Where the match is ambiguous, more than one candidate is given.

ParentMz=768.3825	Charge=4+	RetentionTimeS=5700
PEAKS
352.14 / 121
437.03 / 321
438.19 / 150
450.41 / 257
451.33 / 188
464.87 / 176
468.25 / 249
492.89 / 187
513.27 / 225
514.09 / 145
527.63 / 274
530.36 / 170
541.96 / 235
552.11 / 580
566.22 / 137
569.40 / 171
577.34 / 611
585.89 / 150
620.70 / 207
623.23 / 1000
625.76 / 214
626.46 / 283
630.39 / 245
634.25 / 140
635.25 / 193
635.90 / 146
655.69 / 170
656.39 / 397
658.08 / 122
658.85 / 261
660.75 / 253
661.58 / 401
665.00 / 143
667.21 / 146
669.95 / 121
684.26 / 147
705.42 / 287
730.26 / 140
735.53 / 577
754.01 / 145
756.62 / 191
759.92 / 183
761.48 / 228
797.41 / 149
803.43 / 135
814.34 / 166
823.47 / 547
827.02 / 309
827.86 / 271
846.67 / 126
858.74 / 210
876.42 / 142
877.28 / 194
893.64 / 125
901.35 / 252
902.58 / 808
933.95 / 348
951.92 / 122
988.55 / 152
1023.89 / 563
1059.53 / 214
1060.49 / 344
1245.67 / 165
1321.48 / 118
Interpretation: (tmtpro)-YPS(ph)PPVGSVSAPNLPTAEENLEYVR - 85%
Molecular formula: C128[13C]7H210N31[15N]2O46P | Theoretical neutral mass: 3069.5021 Da | Intensity explained: 14% | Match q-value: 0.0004 | Source protein: Crk-like protein (Crkl, P47941) | Position in protein: 105-129 | Neutral mass: 3069.501 Da | Order not shown by the fragments: P2-V6, G7-S8, V9-S10, A11-L14, P15-L21, Y23-R25
Fragment annotation: 437.03 (y3 +YVR), 566.22 (y4 +E), 858.74 (y15 2+), 951.92 (y17 2+ +VS), 1023.89 (y19 2+ +GS), 468.25 (b1 +(tmtpro)-Y), 876.42 (b14 2+), 634.25 (b3-H3PO4), 827.02 (b14-H3PO4 2+)

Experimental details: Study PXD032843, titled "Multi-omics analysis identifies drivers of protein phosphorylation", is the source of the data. The analysed material came from Mus musculus. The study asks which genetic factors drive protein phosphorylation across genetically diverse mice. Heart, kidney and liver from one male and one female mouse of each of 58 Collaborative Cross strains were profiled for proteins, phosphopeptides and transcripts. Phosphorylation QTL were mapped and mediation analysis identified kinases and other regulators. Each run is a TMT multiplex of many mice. Digestion protease: trypsin. Fragmentation | CID. Expect fragment mass errors of up to 0.5 m/z.